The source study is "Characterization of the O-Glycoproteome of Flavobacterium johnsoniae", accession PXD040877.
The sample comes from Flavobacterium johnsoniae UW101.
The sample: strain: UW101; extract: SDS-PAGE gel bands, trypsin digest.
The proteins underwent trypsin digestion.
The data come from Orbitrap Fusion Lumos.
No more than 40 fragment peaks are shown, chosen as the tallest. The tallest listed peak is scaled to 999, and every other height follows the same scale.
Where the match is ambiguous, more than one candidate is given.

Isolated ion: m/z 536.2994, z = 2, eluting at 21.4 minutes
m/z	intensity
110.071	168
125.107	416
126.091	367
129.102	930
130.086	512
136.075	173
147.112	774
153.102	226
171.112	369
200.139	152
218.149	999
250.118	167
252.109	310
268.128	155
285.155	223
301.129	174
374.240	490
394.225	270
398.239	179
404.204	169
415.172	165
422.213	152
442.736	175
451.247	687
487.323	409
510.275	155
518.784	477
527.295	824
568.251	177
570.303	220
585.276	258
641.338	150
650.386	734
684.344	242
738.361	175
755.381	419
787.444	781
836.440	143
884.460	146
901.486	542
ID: [+42.0106]-KNHYIGVAK
Reliability: 90%
Formula: C49H78N14O13
Calculated monoisotopic mass: 1070.5873 Da
Precursor mass error: -2.8 ppm
Share of listed intensity explained: 82%
Cleavages seen: 8 of 8
Peak identities: 147.112 [y1], 218.149 [y2], 374.240 [y4], 487.323 [y5], 650.386 [y6], 787.444 [y7], 394.225 [y7++], 901.486 [y8], 451.247 [y8++], 171.112 [b1], 285.155 [b2], 422.213 [b3], 585.276 [b4], 755.381 [b6], 129.102 [y1-H2O], 130.086 [y1-NH3], 200.139 [y2-H2O], 884.460 [y8-NH3], 442.736 [y8-NH3++], 268.128 [b2-NH3], 404.204 [b3-H2O], 568.251 [b4-NH3], 738.361 [b6-NH3], 836.440 [b7-H2O], 527.295 [parent-H2O++], 252.109 [int(NH)], 301.129 [int(HY)], 415.172 [int(NHY)], 110.071 [imm. H], 136.075 [imm. Y]